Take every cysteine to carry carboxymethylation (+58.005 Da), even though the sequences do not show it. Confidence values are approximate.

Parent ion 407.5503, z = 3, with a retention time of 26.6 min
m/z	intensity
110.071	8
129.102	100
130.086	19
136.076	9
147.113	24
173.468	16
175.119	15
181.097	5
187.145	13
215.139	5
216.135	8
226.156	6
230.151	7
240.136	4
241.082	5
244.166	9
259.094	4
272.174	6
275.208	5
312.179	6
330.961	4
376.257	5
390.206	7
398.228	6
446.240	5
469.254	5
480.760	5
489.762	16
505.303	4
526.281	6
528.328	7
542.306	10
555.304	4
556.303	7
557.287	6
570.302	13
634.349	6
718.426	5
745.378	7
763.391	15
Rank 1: KEVTEEEKTK, 99%
Molecular formula: C51H89N13O21 | Calculated mass: 1219.6296 Da | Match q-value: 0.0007 | Source protein: Histone deacetylase 1 (HDAC1, Q13547) | Residues: 457-466 | Species: Homo sapiens | Measured neutral mass: 1219.629 Da | Order not fixed by the main ion series: K1-T4, K8-T9
Matched peaks:
- 129.10: y1-H2O
- 130.09: y1-NH3
- 147.11: y1
- 230.15: a2
- 240.14: b2-H2O
- 376.26: y3
- 505.30: y4
- 634.35: y5
- 745.38: y6-H2O
- 763.39: y6

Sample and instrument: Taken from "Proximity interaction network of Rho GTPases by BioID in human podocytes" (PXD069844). Species sampled: Homo sapiens. Recorded for this sample: material: immortalized podocytes, streptavidin pulldown; treatment: BioID bait Cdc42; genotype: wild type. The peptides result from digestion with trypsin. The data come from Orbitrap Fusion.